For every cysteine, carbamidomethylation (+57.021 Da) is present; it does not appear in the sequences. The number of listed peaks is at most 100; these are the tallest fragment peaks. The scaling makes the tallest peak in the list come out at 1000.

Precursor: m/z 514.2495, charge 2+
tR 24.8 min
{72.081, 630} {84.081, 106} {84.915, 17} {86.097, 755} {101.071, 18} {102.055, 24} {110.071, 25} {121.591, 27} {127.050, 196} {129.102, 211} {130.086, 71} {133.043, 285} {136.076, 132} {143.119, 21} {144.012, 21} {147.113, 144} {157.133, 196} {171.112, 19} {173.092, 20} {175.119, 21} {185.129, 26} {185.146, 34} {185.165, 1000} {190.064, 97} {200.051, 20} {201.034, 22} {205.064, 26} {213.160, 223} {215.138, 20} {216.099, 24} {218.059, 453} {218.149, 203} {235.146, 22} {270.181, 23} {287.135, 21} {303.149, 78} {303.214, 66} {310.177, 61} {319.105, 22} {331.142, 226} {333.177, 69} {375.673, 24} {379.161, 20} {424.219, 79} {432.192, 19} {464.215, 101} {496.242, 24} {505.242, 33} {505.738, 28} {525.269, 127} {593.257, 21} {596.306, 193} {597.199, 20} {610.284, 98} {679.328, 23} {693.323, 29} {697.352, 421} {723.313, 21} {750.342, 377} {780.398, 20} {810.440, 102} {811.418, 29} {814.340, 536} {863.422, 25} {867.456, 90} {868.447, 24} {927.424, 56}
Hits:
1. CGLTATNYK, 99%
Modifications: only the fixed ones
Calculated monoisotopic mass: 1026.4804 Da
Matched intensity: 47%
Bonds covered: 8 of 8
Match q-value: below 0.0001
Protein: Glutathione peroxidase (100677983, A0A7M7HDW6)
Position in protein: 71-79
Order not shown by the fragments: none
Peaks accounted for:
86.097 → L/I immonium
218.059 → b2
697.352 → y6
133.043 → a1
331.142 → b3
129.102 → y1-H2O
596.306 → y5
147.113 → y1
136.076 → Y immonium
525.269 → y4
84.081 → K-NH3 immonium
810.440 → y7
190.064 → a2
867.456 → y8
424.219 → y3
303.149 → a3
130.086 → y1-NH3
310.177 → y2
505.242 → prec-H2O++
505.738 → prec-NH3++
216.099 → internal TN
143.119 → internal GL-CO
287.135 → internal ATN
379.161 → internal TNY
173.092 → internal TA
200.051 → b2-H2O
215.138 → internal LT
432.192 → b4
171.112 → internal GL
Looks chimeric with: VLGM(+15.99)NYDAK, 2+, precursor 513.75. Ions: b2 213.160, y2 218.149, b3 270.181, y3 333.177, y4 496.242, y5 610.284, y7 814.340, y8 927.424

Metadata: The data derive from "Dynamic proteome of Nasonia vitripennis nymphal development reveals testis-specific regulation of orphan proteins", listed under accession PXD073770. The biological material was derived from Nasonia vitripennis. The peptides come from proteins digested with trypsin. Spectra were acquired on Q Exactive HF.